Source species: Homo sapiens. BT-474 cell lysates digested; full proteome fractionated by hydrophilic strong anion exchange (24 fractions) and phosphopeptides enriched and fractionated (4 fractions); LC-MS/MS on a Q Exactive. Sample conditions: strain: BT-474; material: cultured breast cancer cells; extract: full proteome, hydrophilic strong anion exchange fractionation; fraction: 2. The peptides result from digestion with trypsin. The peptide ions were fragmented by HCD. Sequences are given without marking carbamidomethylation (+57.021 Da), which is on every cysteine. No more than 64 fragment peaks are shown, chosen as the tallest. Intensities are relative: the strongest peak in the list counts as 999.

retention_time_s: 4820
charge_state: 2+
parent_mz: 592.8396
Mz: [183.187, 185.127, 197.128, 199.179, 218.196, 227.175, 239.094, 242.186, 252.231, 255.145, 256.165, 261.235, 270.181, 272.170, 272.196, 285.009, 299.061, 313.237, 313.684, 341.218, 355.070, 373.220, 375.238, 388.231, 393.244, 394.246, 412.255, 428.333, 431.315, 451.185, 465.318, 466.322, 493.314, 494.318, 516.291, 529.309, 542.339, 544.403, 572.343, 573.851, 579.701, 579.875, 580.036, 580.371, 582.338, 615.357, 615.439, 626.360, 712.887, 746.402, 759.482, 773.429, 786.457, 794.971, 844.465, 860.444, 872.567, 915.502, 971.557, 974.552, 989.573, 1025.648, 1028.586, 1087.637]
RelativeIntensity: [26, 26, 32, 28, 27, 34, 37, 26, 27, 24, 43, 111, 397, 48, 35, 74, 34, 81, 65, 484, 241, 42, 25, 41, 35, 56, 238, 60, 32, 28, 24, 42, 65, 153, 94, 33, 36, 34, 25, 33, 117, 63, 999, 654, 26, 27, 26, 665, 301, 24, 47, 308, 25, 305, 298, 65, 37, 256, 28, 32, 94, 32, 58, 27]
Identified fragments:
| m/z | ion |
|---|---|
| 272.170 | y2+ +PR |
| 373.220 | y3+ +T |
| 529.309 | y5+ +GV |
| 626.360 | y6+ +P |
| 313.684 | y6++ |
| 773.429 | y7+ +F |
| 844.465 | y8+ +A |
| 915.502 | y9+ +A |
| 1028.586 | y10+ +L |
| 270.181 | b2+ +(+43.01)-LL |
| 341.218 | b3+ +A |
| 412.255 | b4+ +A |
| 255.145 | y2-NH3+ |
| 394.246 | b4-H2O+ |
| 242.186 | a2+ |
| 256.165 | internal LAA |
Suggested sequence: (+43.01)-LLAAFPGVTPR
Match probability: 0.99
PTMs: carbamylation on the N-terminus; Calculated monoisotopic mass: 1183.6713 Da; Precursor mass error: -5.6 ppm; Share of listed intensity explained: 40%; Backbone bonds with an ion: 8 of 10; Protein: Nischarin (NISCH, Q9Y2I1); Measured neutral mass: 1183.665 Da; Order taken from the database: G7-V8, P10-R11